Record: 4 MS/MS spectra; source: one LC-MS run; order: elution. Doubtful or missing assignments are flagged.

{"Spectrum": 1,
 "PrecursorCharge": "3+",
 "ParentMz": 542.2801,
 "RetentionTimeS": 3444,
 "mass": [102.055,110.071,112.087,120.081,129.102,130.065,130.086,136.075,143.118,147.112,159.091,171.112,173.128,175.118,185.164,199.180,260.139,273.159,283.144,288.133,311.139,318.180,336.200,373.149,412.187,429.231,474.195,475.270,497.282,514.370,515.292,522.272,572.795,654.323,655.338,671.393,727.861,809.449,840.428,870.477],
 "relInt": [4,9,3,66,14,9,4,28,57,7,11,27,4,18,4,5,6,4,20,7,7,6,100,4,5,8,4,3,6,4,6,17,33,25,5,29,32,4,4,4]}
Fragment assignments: 112.09 Imm-R-NH3 | 120.08 Imm-F | 136.08 Imm-Y | 143.12 a2 | 159.09 Imm-W | 171.11 b2 | 175.12 y1 | 260.14 TW-CO internal | 283.14 FY-CO internal | 288.13 TW internal | 311.14 FY internal | 318.18 b3 | 336.20 y6++ | 373.15 WAD internal | 412.19 FYT internal | 429.23 y8++ | 474.20 TWAD internal | 475.27 y4 | 497.28 PVGSR internal | 522.27 y9++ | 572.80 y10++ | 654.32 y11++ | 671.39 y6 | 727.86 y12++ | 840.43 y8-NH3
Match: AVFYTWADPVGSRR [high]

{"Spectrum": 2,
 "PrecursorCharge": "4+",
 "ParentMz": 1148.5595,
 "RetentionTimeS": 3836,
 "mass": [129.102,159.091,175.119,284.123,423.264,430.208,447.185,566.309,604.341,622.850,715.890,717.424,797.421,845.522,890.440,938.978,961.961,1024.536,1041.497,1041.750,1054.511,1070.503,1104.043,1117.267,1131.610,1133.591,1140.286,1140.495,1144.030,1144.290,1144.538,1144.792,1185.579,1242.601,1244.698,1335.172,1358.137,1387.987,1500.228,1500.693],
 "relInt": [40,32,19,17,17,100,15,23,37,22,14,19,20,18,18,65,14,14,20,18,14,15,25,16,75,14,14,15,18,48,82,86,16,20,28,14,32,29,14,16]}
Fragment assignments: 159.09 Imm-W | 175.12 y1 | 284.12 PGE internal | 423.26 y7++ | 430.21 b3 | 447.19 PGEY internal | 566.31 y10++ | 604.34 y5 | 622.85 y11++ | 715.89 y12++ | 717.42 y6 | 797.42 y13++ | 845.52 y7 | 938.98 y16++ | 961.96 b17++ | 1054.51 b19++ | 1104.04 y19++ | 1131.61 y10 | 1144.29 parent-NH3++++ | 1144.54 parent-NH3++++ isotope | 1144.79 parent-NH3++++ 2nd isotope | 1185.58 y20++ | 1242.60 y21++ | 1244.70 y11 | 1335.17 y23++ | 1358.14 b24++ | 1500.23 y26++
Match: KWDPYKQGFGNVATNTDGKNYC[Carbamidomethyl]GLPGEYWLGNDKISQLTR [fairly high]

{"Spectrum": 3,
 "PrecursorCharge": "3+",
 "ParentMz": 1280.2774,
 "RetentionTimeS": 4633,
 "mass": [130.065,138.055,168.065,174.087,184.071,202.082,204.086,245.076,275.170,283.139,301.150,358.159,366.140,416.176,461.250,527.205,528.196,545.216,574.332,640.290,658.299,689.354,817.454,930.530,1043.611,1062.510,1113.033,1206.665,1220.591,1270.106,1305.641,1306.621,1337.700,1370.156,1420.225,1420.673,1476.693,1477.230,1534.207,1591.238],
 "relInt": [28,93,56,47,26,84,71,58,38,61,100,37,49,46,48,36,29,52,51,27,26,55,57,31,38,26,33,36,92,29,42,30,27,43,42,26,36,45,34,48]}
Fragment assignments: 174.09 a2 | 184.07 b2-H2O | 202.08 b2 | 245.08 DE internal | 275.17 y2 | 283.14 b3-H2O | 301.15 b3 | 358.16 DEL internal | 416.18 b4 | 461.25 y3 | 527.21 b5-H2O | 528.20 b5-NH3 | 545.22 b5 | 574.33 y4 | 640.29 b6-H2O | 658.30 b6 | 689.35 y5 | 817.45 y6 | 930.53 y7 | 1043.61 y8 | 1062.51 y17++ | 1113.03 y18++ | 1206.67 y9 | 1220.59 y20++ | 1270.11 y21++ | 1305.64 y22++ | 1337.70 y10 | 1370.16 y23++ | 1476.69 y25++ | 1534.21 y26++ | 1591.24 y27++
Match: NSVDELNN[Deamidated]NVEAVSQTSSSSFQYMYLLKDLWQK [low]; else NSVDELNNN[Deamidated]VEAVSQTSSSSFQYMYLLKDLWQK [low]; else NSVDELN[Deamidated]NNVEAVSQTSSSSFQYMYLLKDLWQK [very low]
Too few site-determining ions to place the modification firmly.

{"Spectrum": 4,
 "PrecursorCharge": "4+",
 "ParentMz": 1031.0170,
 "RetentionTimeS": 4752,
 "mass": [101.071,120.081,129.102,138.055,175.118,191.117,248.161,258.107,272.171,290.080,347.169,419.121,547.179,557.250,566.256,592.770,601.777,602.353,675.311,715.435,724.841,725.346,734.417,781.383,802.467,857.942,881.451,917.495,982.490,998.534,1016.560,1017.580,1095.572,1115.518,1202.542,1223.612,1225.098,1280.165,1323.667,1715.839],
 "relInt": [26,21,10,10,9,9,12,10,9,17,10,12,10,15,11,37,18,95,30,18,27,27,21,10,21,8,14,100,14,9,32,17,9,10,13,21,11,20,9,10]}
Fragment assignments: 101.07 Imm-Q | 120.08 Imm-F | 129.10 y1-H2O | 248.16 y2 | 258.11 QE internal | 290.08 C[Carbamidomethyl]E internal | 419.12 C[Carbamidomethyl]EE internal | 547.18 C[Carbamidomethyl]EEQ internal | 557.25 b10-H2O++ | 566.26 b10++ | 592.77 b11-H2O++ | 601.78 b11++ | 602.35 y6 | 675.31 b12++ | 715.44 y7 | 724.84 b13++ | 725.35 b13++ isotope | 781.38 b14++ | 802.47 y8 | 881.45 b16++ | 917.50 y9 | 998.53 y10-H2O | 1016.56 y10 | 1115.52 y20-NH3++ | 1202.54 b11 | 1223.61 b22++ | 1280.17 b23++
Match: NNNEKDMALTAFVLISLQEAKDIC[Carbamidomethyl]EEQVN[Deamidated]SLPGSITK [fairly high]

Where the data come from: The sample was taken from Homo sapiens. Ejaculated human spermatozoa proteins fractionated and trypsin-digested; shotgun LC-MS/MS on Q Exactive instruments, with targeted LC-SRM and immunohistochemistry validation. Conditions of this sample: material: ejaculated spermatozoa. Cleavage enzyme: trypsin. Fragmented by HCD.